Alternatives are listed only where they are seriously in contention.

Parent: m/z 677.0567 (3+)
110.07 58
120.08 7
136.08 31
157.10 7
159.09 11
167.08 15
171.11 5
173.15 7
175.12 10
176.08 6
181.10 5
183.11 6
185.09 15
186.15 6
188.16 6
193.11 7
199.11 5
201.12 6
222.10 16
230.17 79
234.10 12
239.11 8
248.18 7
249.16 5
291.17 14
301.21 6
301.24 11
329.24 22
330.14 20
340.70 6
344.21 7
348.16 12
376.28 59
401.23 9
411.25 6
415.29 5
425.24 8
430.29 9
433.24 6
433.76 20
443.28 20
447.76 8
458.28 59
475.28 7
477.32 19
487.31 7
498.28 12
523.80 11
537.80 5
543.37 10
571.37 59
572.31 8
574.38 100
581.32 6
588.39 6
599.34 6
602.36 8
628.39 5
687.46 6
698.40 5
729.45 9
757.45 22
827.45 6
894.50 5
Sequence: (+229.16)-VELWHTPSYIPTK(+229.16)
Match probability: 99%
Close rivals: none close
Chemical formula: C91[13C]8H151N19[15N]2O24
Calculated mass: 2028.1450 Da
Error: +1.6 ppm
Bond coverage: 10 of 12
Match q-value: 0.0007
Source protein: Uncharacterized protein (EMIHUDRAFT_365759, R1D3T5)
Protein positions: 75-87
Organism: Emiliania huxleyi
Observed mass: 2028.148 Da
Order not shown by the fragments: P7-Y9
Peak labels:
ion	m/z
imm(H)	110.07
imm(Y)	136.08
internal PS-CO	157.10
imm(W)	159.09
internal PS-H2O	167.08
internal TP-CO	171.11
internal TP-H2O	181.10
internal PS	185.09
internal TP	199.11
intact tag	230.17
internal HT	239.11
a1	301.24
b1	329.24
internal PSY-H2O	330.14
internal PSY	348.16
y1	376.28
a2	430.29
b5²⁺	447.76
b2	458.28
y2	477.32
b6²⁺	498.28
b7-H2O²⁺	537.80
a3	543.37
b3	571.37
y3	574.38
y4	687.46
a4	729.45
b4	757.45
b12²⁺	827.45
b5	894.50

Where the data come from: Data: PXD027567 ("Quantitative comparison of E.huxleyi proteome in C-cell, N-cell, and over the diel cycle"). Biological source: Emiliania huxleyi. The digest was prepared with trypsin. Instrument = Q Exactive HF; fragmentation = HCD.